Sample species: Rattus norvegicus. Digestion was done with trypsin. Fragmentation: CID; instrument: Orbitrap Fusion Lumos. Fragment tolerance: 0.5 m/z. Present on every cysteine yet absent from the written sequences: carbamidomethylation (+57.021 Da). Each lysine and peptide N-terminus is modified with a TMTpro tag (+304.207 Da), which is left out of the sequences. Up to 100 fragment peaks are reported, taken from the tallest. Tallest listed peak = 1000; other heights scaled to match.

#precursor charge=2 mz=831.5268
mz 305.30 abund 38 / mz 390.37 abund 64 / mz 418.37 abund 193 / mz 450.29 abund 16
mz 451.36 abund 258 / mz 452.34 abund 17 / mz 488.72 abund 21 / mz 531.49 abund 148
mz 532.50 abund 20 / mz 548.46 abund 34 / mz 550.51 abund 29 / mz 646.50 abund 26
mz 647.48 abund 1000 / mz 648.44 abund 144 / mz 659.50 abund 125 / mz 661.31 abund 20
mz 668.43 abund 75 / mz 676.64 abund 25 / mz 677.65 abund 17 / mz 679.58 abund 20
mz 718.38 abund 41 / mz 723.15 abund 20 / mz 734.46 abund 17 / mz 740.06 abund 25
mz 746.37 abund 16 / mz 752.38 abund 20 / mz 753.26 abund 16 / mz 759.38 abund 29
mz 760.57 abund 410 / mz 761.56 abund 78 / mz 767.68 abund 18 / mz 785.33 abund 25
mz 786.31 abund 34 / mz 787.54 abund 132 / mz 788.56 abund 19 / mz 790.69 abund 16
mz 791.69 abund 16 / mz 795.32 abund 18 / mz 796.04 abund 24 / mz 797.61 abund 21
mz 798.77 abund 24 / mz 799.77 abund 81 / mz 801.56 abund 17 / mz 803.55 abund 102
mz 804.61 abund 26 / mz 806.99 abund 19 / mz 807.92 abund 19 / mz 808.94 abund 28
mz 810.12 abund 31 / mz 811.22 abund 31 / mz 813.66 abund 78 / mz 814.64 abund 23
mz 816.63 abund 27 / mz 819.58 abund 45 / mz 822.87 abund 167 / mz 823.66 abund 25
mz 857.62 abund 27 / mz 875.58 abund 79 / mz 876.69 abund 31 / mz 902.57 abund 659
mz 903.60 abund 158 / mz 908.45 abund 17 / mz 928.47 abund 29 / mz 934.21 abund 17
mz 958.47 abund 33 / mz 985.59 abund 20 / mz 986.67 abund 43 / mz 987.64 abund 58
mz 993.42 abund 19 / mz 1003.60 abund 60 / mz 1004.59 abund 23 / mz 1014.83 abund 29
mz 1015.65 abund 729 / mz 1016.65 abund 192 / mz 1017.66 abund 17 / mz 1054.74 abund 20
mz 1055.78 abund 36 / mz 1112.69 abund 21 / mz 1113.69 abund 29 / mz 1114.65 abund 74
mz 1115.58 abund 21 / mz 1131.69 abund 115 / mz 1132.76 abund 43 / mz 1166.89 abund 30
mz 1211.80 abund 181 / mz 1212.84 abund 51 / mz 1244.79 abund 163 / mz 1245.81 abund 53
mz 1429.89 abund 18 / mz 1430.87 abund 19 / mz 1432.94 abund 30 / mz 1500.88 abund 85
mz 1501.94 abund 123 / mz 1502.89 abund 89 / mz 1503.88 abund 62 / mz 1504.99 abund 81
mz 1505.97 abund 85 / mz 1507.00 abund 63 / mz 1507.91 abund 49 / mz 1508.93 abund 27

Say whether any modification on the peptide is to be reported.
None.

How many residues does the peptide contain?
9 residues in total.

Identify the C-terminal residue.
Lysine, i.e. K.

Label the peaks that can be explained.
y1 +K: 451.36
y2 +V: 550.51
y3 +P: 647.48
y4 +I: 760.57
y5 +D: 875.58
y6 +Q: 1003.60
y7 +Q: 1131.69
y8 +I: 1244.79
b1 +I: 418.37
b2 +I: 531.49
b3 +Q: 659.50
b4 +Q: 787.54
b5 +D: 902.57
b6 +I: 1015.65
b7 +P: 1112.69
b8 +V: 1211.80
y5-H2O: 857.62
y6-H2O: 985.59
y6-NH3: 986.67
y7-H2O: 1113.69
y7-NH3: 1114.65
a1: 390.37
a6: 987.64
precursor-H2O++: 822.87
y1 isotope: 452.34
y3 isotope: 648.44
y4 isotope: 761.56
b4 isotope: 788.56
y5 isotope: 876.69
b5 isotope: 903.60
y6 isotope: 1004.59
b6 isotope: 1016.65
y7-NH3 isotope: 1115.58
y7 isotope: 1132.76
b8 isotope: 1212.84
y8 isotope: 1245.81

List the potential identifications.
  IIQQDIPVK: 99%

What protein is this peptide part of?
Alpha-1-inhibitor 3 (A1i3, P14046), residues 1435 to 1443; the same sequence is also encoded elsewhere (other genes: 7).

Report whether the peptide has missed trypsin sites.
No site was missed.

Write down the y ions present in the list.
y1, y2, y3, y4, y5, y6, y7 and y8.

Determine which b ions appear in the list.
b1, b2, b3, b4, b5, b6, b7 and b8.